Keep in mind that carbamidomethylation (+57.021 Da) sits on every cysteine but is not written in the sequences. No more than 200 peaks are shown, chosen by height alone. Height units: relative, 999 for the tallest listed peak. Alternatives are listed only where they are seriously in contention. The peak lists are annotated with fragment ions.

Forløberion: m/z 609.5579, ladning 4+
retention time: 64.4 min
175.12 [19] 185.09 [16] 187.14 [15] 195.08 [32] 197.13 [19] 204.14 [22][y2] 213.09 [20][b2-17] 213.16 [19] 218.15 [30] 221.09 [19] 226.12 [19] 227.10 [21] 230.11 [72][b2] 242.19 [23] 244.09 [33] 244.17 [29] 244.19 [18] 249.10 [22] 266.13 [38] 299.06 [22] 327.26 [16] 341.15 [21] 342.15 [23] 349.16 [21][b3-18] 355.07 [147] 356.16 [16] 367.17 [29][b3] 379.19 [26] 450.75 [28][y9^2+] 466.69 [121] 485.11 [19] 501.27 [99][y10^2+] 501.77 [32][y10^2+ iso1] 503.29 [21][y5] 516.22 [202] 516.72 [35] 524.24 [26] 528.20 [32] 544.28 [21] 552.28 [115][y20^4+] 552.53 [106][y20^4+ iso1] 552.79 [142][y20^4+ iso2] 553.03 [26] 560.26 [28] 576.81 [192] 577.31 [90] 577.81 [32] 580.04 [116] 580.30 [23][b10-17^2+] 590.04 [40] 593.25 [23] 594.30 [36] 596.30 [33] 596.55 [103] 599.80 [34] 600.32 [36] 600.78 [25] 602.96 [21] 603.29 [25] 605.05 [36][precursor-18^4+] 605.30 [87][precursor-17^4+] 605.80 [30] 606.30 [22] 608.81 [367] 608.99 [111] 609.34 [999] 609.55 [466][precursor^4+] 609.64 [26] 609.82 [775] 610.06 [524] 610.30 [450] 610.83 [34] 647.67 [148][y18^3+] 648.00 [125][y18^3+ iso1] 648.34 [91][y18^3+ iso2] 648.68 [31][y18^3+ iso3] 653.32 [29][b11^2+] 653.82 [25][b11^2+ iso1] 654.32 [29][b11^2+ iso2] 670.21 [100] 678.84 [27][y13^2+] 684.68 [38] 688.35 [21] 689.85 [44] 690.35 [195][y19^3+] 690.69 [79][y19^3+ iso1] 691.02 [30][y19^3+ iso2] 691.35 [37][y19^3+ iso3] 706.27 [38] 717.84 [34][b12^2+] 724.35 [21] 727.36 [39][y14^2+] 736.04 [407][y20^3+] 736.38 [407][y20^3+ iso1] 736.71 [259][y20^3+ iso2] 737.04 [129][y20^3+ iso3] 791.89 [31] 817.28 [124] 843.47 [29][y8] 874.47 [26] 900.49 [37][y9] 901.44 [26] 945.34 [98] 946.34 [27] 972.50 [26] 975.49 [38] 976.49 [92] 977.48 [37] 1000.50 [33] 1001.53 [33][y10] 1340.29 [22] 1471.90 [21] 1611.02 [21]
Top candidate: TQHQPRFSPPEETGPSRELGGK, probability 99%
Modifications: none
Elemental formula: C104H163N33O35
Theoretical neutral mass: 2434.1989 Da
Mass error: +1.5 ppm
Explained intensity: 36%
Bond coverage: 11 of 21
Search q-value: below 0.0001
Order not fixed by the main ion series: T1-Q2, P5-S8, P10-E11, P15-R17, E18-G20, G21-K22

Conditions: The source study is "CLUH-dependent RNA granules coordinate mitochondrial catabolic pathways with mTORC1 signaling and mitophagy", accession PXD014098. The sample material stems from Mus musculus. Conditions of this sample: material: primary hepatocytes; genotype: liver-specific Cluh knockout. The protease here was trypsin. Fragmentation was carried out by HCD, with Q Exactive as the instrument.